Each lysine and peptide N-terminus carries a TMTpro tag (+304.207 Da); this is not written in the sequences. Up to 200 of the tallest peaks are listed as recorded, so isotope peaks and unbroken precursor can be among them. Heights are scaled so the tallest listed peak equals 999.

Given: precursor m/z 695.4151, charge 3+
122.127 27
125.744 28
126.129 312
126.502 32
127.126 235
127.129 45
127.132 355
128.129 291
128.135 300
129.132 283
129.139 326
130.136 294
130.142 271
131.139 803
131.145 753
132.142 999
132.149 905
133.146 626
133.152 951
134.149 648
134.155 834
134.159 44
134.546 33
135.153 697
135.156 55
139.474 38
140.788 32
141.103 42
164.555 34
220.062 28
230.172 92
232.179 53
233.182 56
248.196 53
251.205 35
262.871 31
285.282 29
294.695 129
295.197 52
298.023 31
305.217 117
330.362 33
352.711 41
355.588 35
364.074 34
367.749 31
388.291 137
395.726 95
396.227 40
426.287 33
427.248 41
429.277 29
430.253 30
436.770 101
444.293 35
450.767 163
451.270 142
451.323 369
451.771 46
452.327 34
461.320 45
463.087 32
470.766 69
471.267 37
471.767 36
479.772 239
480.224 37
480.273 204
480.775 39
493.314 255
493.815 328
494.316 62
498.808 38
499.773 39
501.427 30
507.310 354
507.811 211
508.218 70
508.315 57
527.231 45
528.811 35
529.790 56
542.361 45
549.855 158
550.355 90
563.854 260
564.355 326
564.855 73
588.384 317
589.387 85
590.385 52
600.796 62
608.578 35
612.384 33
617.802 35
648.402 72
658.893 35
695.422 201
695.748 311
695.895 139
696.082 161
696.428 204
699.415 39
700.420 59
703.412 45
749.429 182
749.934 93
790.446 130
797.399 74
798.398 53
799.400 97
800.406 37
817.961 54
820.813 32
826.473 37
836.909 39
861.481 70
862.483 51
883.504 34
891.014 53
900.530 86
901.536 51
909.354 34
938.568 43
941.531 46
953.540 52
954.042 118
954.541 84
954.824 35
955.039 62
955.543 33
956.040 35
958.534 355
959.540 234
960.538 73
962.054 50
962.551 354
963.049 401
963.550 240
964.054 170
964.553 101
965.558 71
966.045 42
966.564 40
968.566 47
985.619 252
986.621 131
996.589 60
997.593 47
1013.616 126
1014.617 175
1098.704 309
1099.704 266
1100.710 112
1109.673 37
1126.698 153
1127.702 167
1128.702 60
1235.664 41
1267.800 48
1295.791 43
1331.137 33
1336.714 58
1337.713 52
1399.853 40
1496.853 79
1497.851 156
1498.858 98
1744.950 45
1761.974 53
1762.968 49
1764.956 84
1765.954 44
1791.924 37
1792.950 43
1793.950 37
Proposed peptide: RAPSPSLLPASDHK
Confidence: 99%
Modified residues: only the fixed ones
Calculated monoisotopic mass: 2083.2035 Da
Error: +9.6 ppm
Share of listed intensity explained: 68%
Bond coverage: 9 of 13
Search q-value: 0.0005
Protein: SH3 and multiple ankyrin repeat domains protein 1 (Shank1, D3YZU1)
Location: 2003-2016
Precursor neutral mass: 2083.223 Da
Peak labels:
reporter: 132.142
reporter: 133.152
reporter: 132.149
reporter: 134.155
reporter: 131.139
reporter: 131.145
reporter: 135.153
reporter: 134.149
reporter: 133.146
y1: 451.323
y6: 958.534
reporter: 127.132
b7^2: 507.310
b8^2 iso1: 564.355
reporter: 129.139
y2: 588.384
reporter: 126.129
a8: 1098.704
reporter: 128.135
reporter: 130.136
reporter: 128.129
reporter: 129.132
reporter: 130.142
a8 iso1: 1099.704
b8^2: 563.854
a7: 985.619
y6^2: 479.772
reporter: 127.126
y6 iso1: 959.540
b7^2 iso1: 507.811
y6^2 iso1: 480.273
b8 iso1: 1127.702
b6^2: 450.767
b8: 1126.698
b6^2 iso1: 451.270
a7 iso1: 986.621
y4: 790.446
y2^2: 294.695
b7: 1013.616
whole tag: 305.217
a8 iso2: 1100.710
y4^2: 395.726
b6: 900.530
y2 iso1: 589.387
b12: 1496.853
b8^2 iso2: 564.855
y6 iso2: 960.538
int PASDH: 508.218
y5: 861.481
y6-H2O^2: 470.766
b8 iso2: 1128.702
b7-NH3: 996.589
int PSLLP: 508.315
reporter: 135.156
y2^2 iso1: 295.197
y2 iso2: 590.385
y5 iso1: 862.483
b6 iso1: 901.536
b7-NH3 iso1: 997.593
b6^2 iso2: 451.771
y3: 703.412
reporter: 127.129
b1: 461.320
reporter: 134.159
y4^2 iso1: 396.227
b4-NH3: 699.415
y6^2 iso2: 480.775
b8-NH3: 1109.673
y6-H2O^2 iso1: 471.267
y6-H2O^2 iso2: 471.767
b6-NH3: 883.504
y1 iso1: 452.327
b9^2: 612.384

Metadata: The sample analysed here came from Mus musculus. Conditions of this sample: run type: fraction series; material: hippocampus; fraction: 6. Proteolysis was carried out with trypsin. Instrument used: Orbitrap Exploris 480. Fragmentation used: HCD.